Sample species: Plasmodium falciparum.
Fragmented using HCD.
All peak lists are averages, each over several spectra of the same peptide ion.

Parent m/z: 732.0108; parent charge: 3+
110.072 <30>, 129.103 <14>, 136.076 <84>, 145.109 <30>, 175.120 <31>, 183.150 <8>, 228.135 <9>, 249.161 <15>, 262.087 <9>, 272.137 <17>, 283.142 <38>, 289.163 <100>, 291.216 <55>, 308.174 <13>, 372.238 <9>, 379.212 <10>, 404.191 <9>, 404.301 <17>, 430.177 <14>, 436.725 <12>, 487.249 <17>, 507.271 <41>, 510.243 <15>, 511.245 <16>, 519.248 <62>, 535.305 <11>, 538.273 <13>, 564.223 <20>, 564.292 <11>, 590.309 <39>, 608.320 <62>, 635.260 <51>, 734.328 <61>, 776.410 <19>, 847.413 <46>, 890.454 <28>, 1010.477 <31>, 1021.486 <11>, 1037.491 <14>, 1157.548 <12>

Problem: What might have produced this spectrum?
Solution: [+144.1021]-YAQTPANM[+15.9949]FYIVAC[+57.0215]DNR - 99%

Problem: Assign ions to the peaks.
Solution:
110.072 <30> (none), 129.103 <14> (none), 136.076 <84> (Imm-Y), 145.109 <30> (tag ion), 175.120 <31> (y1), 183.150 <8> (none), 228.135 <9> (none), 249.161 <15> (none), 262.087 <9> (int(NM[+15.9949])), 272.137 <17> (y2-NH3), 283.142 <38> (int(PAN)), 289.163 <100> (y2), 291.216 <55> (none), 308.174 <13> (b1), 372.238 <9> (none), 379.212 <10> (b2), 404.191 <9> (y3), 404.301 <17> (none), 430.177 <14> (int(PANM[+15.9949])), 436.725 <12> (none), 487.249 <17> (none), 507.271 <41> (b3), 510.243 <15> (none), 511.245 <16> (none), 519.248 <62> (none), 535.305 <11> (none), 538.273 <13> (none), 564.223 <20> (y4), 564.292 <11> (none), 590.309 <39> (b4-H2O), 608.320 <62> (b4), 635.260 <51> (y5), 734.328 <61> (y6), 776.410 <19> (b6), 847.413 <46> (y7), 890.454 <28> (b7), 1010.477 <31> (y8), 1021.486 <11> (none), 1037.491 <14> (b8), 1157.548 <12> (y9)

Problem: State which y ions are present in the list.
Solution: y1, y2, y3, y4, y5, y6, y7, y8 and y9.